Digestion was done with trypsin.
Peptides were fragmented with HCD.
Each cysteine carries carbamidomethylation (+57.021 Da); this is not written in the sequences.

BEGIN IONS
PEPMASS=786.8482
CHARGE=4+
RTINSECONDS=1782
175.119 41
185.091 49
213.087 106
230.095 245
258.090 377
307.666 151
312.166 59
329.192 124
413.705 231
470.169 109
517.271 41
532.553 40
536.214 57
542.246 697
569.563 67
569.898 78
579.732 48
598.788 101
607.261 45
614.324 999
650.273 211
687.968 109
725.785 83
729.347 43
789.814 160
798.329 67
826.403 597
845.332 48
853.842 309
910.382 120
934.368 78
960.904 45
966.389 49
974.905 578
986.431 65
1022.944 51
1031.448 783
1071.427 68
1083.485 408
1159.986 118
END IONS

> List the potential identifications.
CSCCRPLHSYEQQLELPCPDPSTPGR
Confidence: high
Lower-ranked matches: nothing close

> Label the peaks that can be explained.
175.119 y1+
185.091 internal-PS
213.087 internal-PD
230.095 internal-PC-CO
258.090 internal-PC
307.666 y6++
312.166 y3-NH3+
329.192 y3+
413.705 y8++
470.169 internal-PCPD
517.271 y5+
536.214 b8++
542.246 y10++
569.563 b13+++
569.898 b13+++ isotope
579.732 b9++
598.788 y11++
607.261 b14+++
614.324 y6+
650.273 b15+++
687.968 b16+++
725.785 b11++
729.347 y7+
789.814 b12++
826.403 y8+
845.332 b13-NH3++
853.842 b13++
910.382 b14++
934.368 b7+
966.389 b15-NH3++
974.905 b15++
986.431 y9+
1022.944 b16-NH3++
1031.448 b16++
1071.427 b8+
1083.485 y10+
1159.986 b18++

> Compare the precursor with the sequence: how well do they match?
Error in ppm: -1.4 (calculated m/z 786.8493).

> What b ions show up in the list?
b7, b8, b9, b11, b12, b13, b14, b15, b16 and b18.

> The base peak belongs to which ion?
That peak, m/z 614.324, is y6+: the last 6 residues (PSTPGR), charge 1+.

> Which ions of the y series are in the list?
y1, y3, y5, y6, y7, y8, y9, y10 and y11.